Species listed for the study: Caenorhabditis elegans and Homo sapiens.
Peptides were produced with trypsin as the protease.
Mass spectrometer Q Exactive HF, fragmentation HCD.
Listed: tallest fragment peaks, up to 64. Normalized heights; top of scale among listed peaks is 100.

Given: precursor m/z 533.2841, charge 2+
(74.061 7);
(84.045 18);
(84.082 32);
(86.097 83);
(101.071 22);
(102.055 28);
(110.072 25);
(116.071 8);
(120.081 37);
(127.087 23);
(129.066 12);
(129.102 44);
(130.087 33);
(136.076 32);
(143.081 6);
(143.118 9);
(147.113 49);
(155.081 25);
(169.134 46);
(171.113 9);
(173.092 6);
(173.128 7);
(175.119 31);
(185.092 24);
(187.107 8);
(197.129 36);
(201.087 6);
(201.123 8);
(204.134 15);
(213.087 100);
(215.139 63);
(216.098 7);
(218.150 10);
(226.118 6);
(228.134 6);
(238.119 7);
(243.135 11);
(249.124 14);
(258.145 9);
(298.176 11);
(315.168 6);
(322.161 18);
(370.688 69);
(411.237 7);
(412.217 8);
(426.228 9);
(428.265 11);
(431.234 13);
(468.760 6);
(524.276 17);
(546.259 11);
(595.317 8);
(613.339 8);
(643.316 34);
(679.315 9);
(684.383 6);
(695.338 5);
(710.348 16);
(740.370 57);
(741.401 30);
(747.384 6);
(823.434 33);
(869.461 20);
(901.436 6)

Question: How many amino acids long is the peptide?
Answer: Residues: 8.

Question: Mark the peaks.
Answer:
| m/z | ion |
|---|---|
| 147.113 | y1 +K |
| 595.317 | y4 +RYE |
| 710.348 | y5 +D |
| 823.434 | y6 +L |
| 412.217 | y6²⁺ |
| 468.760 | y7²⁺ +I |
| 243.135 | b2 +EI |
| 129.102 | y1-H2O |
| 130.087 | y1-NH3 |
| 258.145 | y2-H2O |
| 901.436 | b7-H2O |
| 102.055 | a1 |
| 215.139 | a2 |
| 524.276 | p-H2O²⁺ |
| 84.045 | E-H2O immonium |
| 84.082 | K-NH3 immonium |
| 86.097 | L/I immonium |
| 136.076 | Y immonium |

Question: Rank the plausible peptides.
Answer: EILDRYEK
Confidence: confident, 99%
Also possible: none

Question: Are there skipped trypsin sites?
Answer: Yes: after R5 (1 in all).

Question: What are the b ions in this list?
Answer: b2.

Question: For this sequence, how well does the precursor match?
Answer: By calculation the m/z is 533.2824, which means an error of +3.2 ppm.